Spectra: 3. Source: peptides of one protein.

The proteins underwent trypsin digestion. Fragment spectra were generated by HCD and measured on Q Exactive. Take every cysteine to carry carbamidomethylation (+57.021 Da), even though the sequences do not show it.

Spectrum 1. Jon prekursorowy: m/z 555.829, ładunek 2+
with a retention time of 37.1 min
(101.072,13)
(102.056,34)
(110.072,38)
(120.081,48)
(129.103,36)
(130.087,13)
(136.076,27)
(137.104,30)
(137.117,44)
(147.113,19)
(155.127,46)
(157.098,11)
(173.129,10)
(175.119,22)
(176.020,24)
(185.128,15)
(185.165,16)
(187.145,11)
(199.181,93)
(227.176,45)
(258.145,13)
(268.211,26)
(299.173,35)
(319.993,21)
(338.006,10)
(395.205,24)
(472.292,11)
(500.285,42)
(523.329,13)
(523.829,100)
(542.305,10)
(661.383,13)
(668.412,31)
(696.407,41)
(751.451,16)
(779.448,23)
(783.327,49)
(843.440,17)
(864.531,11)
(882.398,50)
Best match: R(+10.01)IGYPVM(+15.99)IK(+8.01)
Confidence: 0.99
Alternative assignments: none found
Annotated peaks:
parent-CH4SO++: 523.83
y(1)+: 155.13
y(1)-H2O+: 137.12
b(4)+: 500.29
b(6)+: 696.41
b(5)++: 299.17
a(6)+: 668.41
imm Y: 136.08
y(2)+: 268.21
b(7)-CH4SO+: 779.45
b(7)+: 843.44
a(4)+: 472.29

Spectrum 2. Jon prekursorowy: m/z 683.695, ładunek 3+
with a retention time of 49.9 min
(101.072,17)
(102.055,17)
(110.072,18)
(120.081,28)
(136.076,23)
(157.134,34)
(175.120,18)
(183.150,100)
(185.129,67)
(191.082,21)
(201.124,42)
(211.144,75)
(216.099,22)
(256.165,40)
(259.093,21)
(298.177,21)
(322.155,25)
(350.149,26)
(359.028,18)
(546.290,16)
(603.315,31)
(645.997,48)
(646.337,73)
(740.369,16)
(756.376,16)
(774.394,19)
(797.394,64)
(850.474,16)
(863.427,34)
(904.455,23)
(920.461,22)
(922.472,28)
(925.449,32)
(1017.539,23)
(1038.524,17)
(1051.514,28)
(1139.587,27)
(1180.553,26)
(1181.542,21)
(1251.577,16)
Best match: IPLSQEEITLQGHAFEAR(+10.01)
Confidence: 0.99
Alternative assignments: none found
Annotated peaks:
a(2)+: 183.15
b(2)+: 211.14
y(17)+++ 13C: 646.34
y(1)+: 185.13
b(7)+: 797.39
y(17)+++: 646.00
int. LS: 201.12
y(2)+: 256.17
y(15)++: 863.43
y(8)+: 925.45
y(5)+: 603.32
imm F: 120.08
y(10)+: 1139.59
int. SQ: 216.10
int. EE: 259.09
int. PLS: 298.18
imm H: 110.07
imm E: 102.06
y(9)+: 1038.52
imm Q: 101.07
y(6)+: 740.37

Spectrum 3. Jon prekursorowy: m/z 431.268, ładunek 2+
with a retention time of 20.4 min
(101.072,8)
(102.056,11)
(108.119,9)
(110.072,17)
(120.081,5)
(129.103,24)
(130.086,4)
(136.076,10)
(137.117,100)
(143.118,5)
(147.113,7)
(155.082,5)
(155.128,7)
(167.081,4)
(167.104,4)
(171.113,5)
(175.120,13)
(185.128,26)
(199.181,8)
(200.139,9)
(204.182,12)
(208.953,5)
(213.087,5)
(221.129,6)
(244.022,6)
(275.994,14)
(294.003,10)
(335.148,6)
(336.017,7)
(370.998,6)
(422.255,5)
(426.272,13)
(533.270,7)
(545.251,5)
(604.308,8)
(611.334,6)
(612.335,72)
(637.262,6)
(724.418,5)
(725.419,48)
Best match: K(+8.01)LGEAAVR(+10.01)
Confidence: 0.99
Alternative assignments: none found
Annotated peaks:
y(6)+: 612.34
y(7)+: 725.42
y(1)+: 185.13
y(4)+: 426.27
imm E: 102.06
parent-H2O++: 422.26

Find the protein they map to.
Methylcrotonoyl-CoA carboxylase subunit alpha, mitochondrial (MCCC1, Q96RQ3, Homo sapiens).

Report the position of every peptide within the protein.
RIGYPVMIK (197-205), KLGEAAVR (301-308), IPLSQEEITLQGHAFEAR (368-385).

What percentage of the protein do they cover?
The peptides include 35 of the 725 residues of the protein (5%).